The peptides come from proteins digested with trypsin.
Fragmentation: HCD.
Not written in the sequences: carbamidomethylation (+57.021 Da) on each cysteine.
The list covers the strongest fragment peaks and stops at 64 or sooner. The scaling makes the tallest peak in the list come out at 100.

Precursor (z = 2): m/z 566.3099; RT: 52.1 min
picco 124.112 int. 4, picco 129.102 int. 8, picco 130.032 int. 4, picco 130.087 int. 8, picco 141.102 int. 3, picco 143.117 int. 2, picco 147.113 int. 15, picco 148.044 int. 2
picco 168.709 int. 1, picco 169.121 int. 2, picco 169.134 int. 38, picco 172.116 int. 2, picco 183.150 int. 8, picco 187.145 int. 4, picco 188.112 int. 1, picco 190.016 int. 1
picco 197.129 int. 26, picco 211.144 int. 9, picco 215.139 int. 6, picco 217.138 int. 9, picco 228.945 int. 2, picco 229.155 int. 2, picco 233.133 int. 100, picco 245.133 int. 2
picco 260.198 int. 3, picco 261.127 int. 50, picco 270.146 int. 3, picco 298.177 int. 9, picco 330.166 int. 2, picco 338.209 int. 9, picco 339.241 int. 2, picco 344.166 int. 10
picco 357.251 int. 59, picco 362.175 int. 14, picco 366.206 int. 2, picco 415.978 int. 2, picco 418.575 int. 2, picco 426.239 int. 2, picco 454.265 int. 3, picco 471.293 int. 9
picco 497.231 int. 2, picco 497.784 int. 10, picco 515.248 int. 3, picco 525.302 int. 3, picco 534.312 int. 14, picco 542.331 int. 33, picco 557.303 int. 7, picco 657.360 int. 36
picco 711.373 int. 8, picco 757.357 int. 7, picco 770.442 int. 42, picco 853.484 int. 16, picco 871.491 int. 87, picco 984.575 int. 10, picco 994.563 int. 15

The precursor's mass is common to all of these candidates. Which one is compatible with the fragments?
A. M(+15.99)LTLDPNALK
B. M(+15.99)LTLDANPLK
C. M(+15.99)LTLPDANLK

B, sequence M(+15.99)LTLDANPLK.

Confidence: 99%
Peak annotations: y1 (147.11); y2 (260.20); y3 (357.25); y4 (471.29); y5 (542.33); y6 (657.36); y7 (770.44); y8 (871.49); y9 (984.58); b2 (261.13); b3 (362.18); y1-H2O (129.10); y1-NH3 (130.09); y3-H2O (339.24); y4-NH3 (454.27); y5-NH3 (525.30); y8-H2O (853.48); b2-CH4SO (197.13); b3-CH4SO (298.18); b3-H2O (344.17); b7-CH4SO (711.37); b7-H2O (757.36); a2 (233.13); precursor-CH4SO(2+) (534.31); precursor-H2O(2+) (557.30); int PL-CO (183.15); int LT-CO (187.15); int PL (211.14); int LT (215.14); int TLD (330.17)